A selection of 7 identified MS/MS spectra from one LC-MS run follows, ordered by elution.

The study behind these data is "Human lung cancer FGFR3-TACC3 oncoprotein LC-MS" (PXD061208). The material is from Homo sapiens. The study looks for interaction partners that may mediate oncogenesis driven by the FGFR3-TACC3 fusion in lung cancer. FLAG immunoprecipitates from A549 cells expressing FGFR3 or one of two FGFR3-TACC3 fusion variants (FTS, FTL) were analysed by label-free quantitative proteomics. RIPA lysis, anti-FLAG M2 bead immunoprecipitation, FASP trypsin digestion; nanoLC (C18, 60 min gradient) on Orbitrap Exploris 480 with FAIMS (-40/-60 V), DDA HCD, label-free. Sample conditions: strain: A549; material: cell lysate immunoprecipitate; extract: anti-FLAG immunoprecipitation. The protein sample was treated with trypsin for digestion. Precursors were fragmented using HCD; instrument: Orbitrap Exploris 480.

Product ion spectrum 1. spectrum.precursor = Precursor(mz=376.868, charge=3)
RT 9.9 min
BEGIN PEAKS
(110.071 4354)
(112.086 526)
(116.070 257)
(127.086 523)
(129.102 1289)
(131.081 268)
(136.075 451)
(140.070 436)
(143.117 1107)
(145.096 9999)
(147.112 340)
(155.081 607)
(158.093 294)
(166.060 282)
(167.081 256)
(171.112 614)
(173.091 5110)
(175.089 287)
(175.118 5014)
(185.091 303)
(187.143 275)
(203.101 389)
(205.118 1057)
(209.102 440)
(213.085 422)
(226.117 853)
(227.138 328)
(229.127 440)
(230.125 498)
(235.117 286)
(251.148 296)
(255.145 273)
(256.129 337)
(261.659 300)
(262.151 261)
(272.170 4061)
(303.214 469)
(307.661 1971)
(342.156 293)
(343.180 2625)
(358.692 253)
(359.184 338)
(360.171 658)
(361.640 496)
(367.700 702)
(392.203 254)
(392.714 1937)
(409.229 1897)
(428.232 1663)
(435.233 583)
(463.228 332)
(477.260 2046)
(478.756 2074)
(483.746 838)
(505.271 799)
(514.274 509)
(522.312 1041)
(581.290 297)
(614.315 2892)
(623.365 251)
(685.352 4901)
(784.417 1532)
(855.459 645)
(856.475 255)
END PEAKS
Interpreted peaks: y1 (175.118), y2 (303.214), y3 (477.260), y4 (614.315), y4 2+ (307.661), y5 (685.352), y5 2+ (343.180), y6 (784.417), y6 2+ (392.714), y7 (855.459), y7 2+ (428.232), y8 2+ (478.756), y9 2+ (514.274), b2 (173.091), y1-NH3 (158.093), y9-H2O 2+ (505.271), b2-H2O (155.081), b3-H2O (256.129), a2 (145.096), internal AV-CO (143.117), internal AV (171.112), internal AH (209.102), H immonium (110.071), R-NH3 immonium (112.086)
What it could be:
1) TATAVAHC[+71.0371]KR (0.90)

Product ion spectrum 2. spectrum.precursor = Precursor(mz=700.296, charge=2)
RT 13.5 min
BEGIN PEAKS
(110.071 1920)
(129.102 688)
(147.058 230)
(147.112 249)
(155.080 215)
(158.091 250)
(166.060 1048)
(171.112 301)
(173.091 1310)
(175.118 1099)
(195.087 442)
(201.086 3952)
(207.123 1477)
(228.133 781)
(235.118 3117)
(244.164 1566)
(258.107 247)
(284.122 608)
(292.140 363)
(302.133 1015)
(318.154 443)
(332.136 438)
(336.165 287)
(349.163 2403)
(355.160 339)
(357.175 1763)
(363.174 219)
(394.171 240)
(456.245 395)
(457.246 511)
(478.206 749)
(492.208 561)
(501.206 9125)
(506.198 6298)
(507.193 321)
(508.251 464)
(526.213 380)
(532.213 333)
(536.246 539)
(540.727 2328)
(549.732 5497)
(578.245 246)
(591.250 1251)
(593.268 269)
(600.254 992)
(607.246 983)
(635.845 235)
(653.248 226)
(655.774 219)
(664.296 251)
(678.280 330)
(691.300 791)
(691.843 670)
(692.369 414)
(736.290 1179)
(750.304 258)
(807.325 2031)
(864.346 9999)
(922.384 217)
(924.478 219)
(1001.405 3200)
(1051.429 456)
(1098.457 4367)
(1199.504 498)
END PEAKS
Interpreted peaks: y1 (175.118), y2 (349.163), y3 (478.206), y4 (607.246), y5 (736.290), y6 (807.325), y7 (864.346), y8 (1001.405), y8 2+ (501.206), y9 (1098.457), y9 2+ (549.732), y10 (1199.504), y10 2+ (600.254), b2 (201.086), b3 (302.133), b5 (536.246), b6 (593.268), b7 (664.296), b9 (922.384), b10 (1051.429), b10 2+ (526.213), y1-NH3 (158.091), y2-NH3 (332.136), y9-H2O 2+ (540.727), y10-H2O 2+ (591.250), y11-H2O 2+ (655.774), b3-H2O (284.122), a2 (173.091), a5 (508.251), internal HG (195.087), internal PH-CO (207.123), internal PH (235.118), internal GAE (258.107), internal PHG (292.140), internal TPH-H2O (318.154), internal TPH (336.165), internal PHGA (363.174), H immonium (110.071)
What it could be:
1) AETPHGAEEEC[+71.0371]R (0.90)

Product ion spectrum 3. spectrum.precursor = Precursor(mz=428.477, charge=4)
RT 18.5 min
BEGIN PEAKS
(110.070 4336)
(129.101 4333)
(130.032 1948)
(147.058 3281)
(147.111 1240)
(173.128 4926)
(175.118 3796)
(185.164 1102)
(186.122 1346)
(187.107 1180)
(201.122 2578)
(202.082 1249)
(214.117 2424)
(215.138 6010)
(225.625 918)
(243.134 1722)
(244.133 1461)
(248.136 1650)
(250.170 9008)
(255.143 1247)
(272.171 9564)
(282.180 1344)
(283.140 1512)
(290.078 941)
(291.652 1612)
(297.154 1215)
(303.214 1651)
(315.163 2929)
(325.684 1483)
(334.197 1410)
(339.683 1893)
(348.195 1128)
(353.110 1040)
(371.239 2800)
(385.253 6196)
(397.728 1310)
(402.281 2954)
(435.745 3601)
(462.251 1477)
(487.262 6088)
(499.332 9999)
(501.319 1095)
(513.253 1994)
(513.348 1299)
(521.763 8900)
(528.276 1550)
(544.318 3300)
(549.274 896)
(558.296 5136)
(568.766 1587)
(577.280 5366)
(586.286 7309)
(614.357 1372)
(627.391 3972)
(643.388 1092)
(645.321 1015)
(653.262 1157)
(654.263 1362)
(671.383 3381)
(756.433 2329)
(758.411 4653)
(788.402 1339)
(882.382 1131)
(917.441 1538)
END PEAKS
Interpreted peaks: y1 (147.111), y2 (303.214), y3 (402.281), y4 (499.332), y4 2+ (250.170), y5 (614.357), y6 (788.402), y7 (917.441), y14 3+ (528.276), b5 2+ (248.136), b6 2+ (291.652), b7 2+ (348.195), b8 2+ (397.728), b9 2+ (462.251), b10 2+ (549.274), y1-H2O (129.101), y3-NH3 (385.253), b6-NH3 2+ (283.140), b7-NH3 2+ (339.683), H immonium (110.070)
What it could be:
1) KASAHSIVEC[+71.0371]DPVRK (0.90)

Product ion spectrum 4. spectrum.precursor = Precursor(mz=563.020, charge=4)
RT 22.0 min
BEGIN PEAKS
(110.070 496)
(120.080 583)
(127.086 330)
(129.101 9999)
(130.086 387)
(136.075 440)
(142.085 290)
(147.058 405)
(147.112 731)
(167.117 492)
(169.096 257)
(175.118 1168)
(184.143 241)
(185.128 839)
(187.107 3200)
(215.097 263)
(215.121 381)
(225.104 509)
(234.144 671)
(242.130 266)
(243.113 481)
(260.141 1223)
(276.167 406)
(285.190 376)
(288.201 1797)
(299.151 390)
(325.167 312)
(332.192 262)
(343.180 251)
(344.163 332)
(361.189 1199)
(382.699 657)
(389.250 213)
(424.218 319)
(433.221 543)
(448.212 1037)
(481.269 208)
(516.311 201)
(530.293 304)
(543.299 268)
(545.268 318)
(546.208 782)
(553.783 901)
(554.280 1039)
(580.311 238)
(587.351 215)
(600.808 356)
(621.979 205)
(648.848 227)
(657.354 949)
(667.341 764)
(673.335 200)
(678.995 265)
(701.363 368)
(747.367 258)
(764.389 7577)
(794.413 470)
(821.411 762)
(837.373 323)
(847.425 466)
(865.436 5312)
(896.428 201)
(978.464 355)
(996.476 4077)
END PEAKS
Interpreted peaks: y1 (147.112), y3 (332.192), y5 (516.311), y6 (587.351), y13 2+ (701.363), y15 2+ (794.413), y19 3+ (678.995), y1-H2O (129.101), y1-NH3 (130.086), a2 (187.107)
What it could be:
1) DVGDTC[+71.0371]SVGKKDEEQAALGQK (0.90)
Likely also present: KMTPSYEIR, charge 2, m/z 562.79; its peaks: y1 (175.118), b2 (260.141), y2 (288.201), b3 (361.189), b5 (545.268), y5 (667.341), y6 (764.389), b7 (837.373), y7 (865.436), y8 (996.476)

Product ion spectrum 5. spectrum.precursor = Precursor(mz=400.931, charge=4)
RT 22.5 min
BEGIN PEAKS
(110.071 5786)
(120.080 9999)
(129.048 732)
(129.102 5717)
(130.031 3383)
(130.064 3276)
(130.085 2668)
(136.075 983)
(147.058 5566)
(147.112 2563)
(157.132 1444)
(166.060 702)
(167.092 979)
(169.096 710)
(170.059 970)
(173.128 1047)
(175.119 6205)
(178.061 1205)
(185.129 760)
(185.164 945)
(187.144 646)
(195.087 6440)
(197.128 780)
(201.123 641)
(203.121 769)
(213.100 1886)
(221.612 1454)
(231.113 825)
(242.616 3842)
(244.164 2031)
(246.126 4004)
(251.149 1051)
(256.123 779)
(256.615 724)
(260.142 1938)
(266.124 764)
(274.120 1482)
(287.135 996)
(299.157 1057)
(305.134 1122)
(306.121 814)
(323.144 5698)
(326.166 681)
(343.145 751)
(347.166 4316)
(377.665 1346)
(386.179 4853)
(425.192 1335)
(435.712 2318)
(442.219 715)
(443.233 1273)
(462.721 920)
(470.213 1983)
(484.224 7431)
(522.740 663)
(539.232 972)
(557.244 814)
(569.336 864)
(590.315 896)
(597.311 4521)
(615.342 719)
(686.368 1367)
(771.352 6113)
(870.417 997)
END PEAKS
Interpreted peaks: y1 (175.119), y3 (347.166), y4 (484.224), y4 2+ (242.616), y5 (597.311), y5 2+ (299.157), y6 (771.352), y6 2+ (386.179), y7 (870.417), y7 2+ (435.712), y8 2+ (522.740), b2 (195.087), b3 (323.144), b4 (470.213), b5 (557.244), y6-NH3 2+ (377.665), b3-H2O (305.134), b3-NH3 (306.121), b5-H2O (539.232), a2 (167.092), a4 (442.219), internal C[+71.0371]V-CO (246.126), internal LH (251.149), internal HQ (266.124), internal C[+71.0371]V (274.120), internal C[+71.0371]LH (425.192), H immonium (110.071), F immonium (120.080)
What it could be:
1) GHQFSC[+71.0371]VC[+71.0371]LHGDR (0.90)

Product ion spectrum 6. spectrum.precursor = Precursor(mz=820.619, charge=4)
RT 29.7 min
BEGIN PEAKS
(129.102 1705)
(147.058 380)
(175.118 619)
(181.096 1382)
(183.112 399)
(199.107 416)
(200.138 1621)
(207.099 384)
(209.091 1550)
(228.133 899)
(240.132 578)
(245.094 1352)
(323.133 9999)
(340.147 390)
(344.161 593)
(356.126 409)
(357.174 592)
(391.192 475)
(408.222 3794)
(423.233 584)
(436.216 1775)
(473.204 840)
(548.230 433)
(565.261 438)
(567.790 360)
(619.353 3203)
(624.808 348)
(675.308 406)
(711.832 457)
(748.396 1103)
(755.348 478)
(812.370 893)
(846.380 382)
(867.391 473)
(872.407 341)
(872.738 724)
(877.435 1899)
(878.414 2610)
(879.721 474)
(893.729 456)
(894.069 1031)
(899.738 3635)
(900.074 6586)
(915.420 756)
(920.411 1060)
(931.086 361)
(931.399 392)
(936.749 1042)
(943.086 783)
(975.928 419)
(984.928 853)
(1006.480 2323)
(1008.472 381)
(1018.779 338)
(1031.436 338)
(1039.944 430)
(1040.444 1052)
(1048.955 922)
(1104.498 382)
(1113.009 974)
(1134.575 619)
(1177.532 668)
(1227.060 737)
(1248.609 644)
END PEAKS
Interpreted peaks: y1 (175.118), y3 (423.233), y5 (619.353), y6 (748.396), y7 (877.435), y8 (1006.480), y9 (1134.575), y9 2+ (567.790), y10 (1248.609), y10 2+ (624.808), y11 2+ (711.832), y12 2+ (755.348), y13 2+ (812.370), y15 2+ (920.411), y16 2+ (984.928), y17 2+ (1048.955), y18 2+ (1113.009), y19 2+ (1177.532), y20 2+ (1227.060), y21 3+ (867.391), y22 3+ (899.738), y16-H2O 2+ (975.928), y17-H2O 2+ (1039.944), y17-NH3 2+ (1040.444), y18-NH3 2+ (1104.498), b2-H2O (209.091), b3-H2O (323.133), b4-H2O (436.216), b5-H2O (565.261), a2 (199.107), internal NL-CO (200.138), internal NL (228.133), internal PM[+15.9949] (245.094), internal PM[+15.9949]V (344.161), internal NLE (357.174), internal EPM[+15.9949]V (473.204), y22 3+ isotope (900.074)
What it could be:
1) EPNLEPM[+15.9949]VEKQESENSC[+71.0371]NKEEEPVFTR (0.90)

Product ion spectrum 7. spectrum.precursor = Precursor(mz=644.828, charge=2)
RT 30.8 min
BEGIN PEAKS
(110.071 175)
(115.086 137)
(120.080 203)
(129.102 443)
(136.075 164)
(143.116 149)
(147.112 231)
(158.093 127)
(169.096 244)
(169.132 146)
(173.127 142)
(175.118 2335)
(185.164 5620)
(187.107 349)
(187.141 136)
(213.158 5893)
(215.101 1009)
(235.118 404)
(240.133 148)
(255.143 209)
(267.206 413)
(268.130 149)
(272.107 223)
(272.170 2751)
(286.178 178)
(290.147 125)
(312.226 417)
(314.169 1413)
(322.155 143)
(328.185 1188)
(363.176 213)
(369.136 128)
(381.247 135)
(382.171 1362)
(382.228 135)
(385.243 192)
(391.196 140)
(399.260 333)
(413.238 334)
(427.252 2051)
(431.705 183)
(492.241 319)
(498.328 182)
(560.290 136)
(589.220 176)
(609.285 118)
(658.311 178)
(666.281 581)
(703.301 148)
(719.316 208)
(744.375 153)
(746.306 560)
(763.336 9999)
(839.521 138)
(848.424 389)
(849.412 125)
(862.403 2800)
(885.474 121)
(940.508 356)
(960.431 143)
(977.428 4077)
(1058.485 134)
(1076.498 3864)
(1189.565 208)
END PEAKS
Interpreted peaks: y1 (175.118), y2 (290.147), y4 (492.241), y5 (666.281), y6 (763.336), y6 2+ (382.171), y7 (862.403), y7 2+ (431.705), y8 (977.428), y9 (1076.498), b2 (213.158), b3 (312.226), b4 (427.252), y1-NH3 (158.093), y6-NH3 (746.306), y9-H2O (1058.485), a2 (185.164), a4 (399.260), internal VD-CO (187.107), internal VD (215.101), internal VDV (314.169), internal LVD (328.185)
What it could be:
1) VLVDVPC[+71.0371]TTDR (0.90)